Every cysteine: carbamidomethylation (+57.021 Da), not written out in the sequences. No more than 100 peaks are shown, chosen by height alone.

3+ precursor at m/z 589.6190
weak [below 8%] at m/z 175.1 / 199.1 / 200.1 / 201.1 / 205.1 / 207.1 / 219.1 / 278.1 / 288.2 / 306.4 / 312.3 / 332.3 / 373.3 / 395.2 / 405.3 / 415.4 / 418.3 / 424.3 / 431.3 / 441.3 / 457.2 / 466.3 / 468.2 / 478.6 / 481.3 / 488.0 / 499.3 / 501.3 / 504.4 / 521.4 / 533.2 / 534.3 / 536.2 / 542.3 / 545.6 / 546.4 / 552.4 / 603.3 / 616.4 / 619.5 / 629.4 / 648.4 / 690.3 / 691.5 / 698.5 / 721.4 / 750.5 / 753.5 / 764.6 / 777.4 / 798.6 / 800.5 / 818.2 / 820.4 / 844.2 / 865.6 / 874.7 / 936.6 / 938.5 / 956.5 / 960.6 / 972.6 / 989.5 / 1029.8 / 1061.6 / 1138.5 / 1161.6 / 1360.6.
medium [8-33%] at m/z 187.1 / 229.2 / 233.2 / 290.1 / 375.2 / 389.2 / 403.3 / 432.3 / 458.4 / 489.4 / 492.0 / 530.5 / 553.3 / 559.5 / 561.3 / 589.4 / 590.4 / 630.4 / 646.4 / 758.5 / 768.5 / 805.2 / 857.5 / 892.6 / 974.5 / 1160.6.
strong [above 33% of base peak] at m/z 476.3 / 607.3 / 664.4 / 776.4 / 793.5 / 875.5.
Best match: TMATELEVVEGMSVDR
Estimated confidence: high
Lower-ranked matches: none
Mods: none
Chemical formula: C72H123N19O28S2
Error: +7.1 ppm
Intensity explained: 47%
Protein match: Chaperonin HSP60, mitochondrial (CGC20_28895, A0A3Q8IVZ2)
Organism: Leishmania donovani
Annotation: y1 = 175.1; y2 = 290.1; y3 = 389.2; y4 = 476.3; y5 = 607.3; y6 = 664.4; y7 = 793.5; y8 = 892.6; b2 = 233.2; b4 = 405.3; b5 = 534.3; b7 = 776.4; b8 = 875.5; b9 = 974.5; b11 = 1160.6; b8-H2O = 857.5; a2 = 205.1; b12++ or y6-H2O = 646.4; b7 iso1 = 777.4; b11 iso1 = 1161.6

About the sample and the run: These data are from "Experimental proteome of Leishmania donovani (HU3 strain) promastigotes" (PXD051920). The sample is from Leishmania donovani. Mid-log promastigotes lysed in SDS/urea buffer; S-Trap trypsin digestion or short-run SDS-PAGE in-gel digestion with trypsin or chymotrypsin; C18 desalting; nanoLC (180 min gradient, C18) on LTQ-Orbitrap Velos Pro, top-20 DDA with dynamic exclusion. The sample: strain: HU3; material: promastigote cells; time: mid-logarithmic growth phase; medium: RPMI with 10% fetal bovine serum and hemin. Peptides were produced with trypsin as the protease. The instrument used was LTQ Orbitrap Velos. Expect fragment mass errors of up to 0.5 m/z.